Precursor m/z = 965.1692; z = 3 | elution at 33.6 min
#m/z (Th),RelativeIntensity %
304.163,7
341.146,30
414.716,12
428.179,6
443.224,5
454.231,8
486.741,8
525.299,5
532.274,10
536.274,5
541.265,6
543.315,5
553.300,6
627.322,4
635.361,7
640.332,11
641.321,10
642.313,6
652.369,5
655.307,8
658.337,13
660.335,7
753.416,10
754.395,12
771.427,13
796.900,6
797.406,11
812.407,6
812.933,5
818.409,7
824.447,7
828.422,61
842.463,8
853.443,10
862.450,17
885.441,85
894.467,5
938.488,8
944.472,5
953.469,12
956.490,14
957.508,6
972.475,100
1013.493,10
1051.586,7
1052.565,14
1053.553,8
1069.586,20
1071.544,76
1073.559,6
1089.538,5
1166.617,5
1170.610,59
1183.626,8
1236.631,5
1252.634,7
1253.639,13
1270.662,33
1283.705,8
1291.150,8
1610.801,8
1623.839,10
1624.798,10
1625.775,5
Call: QLTSLDIANINSPDQIVVSGPAQDIER (99%)
PTMs: none | Error: +1.0 ppm | Bond coverage: 16 of 26 | Protein match: [acyl-carrier-protein] S-malonyltransferase (fabD, Q1D5F1) | Observed mass: 2892.486 Da | Order not shown by the fragments: Q1-L5, N9-I10, P13-Q15, P21-A22, D24-I25, E26-R27
Ion assignments:
304.16: y2
341.15: PDQ internal
414.72: y7++
428.18: SPDQ internal
443.22: y8++
454.23: PDQI internal
486.74: y9++
525.30: b5-H2O
532.27: y4
536.27: y10++
543.32: b5
553.30: PDQIV internal
640.33: b6-H2O
641.32: b6-NH3
642.31: y5-H2O
652.37: PDQIVV internal
658.34: b6
660.34: y5
753.42: b7-H2O
754.40: b7-NH3
771.43: b7
824.45: b8-H2O
828.42: y7
842.46: b8
885.44: y8
938.49: b9-H2O
972.48: y9
1051.59: b10-H2O
1052.57: b10-NH3
1069.59: b10
1071.54: y10
1166.62: b11-NH3
1170.61: y11
1183.63: b11
1253.64: b12-NH3
1270.66: b12
1283.71: y12
1610.80: b15
1623.84: y15

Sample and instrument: Species: Myxococcus xanthus DK 1622. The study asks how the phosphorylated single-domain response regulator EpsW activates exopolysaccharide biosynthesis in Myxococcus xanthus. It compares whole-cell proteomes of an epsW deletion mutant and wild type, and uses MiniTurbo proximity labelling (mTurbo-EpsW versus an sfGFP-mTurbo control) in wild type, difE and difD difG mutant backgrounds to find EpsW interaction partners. Experimental condition: strain: DK1622 background; material: cells. The proteins were cleaved with trypsin. Setup: Orbitrap Exploris 480, HCD.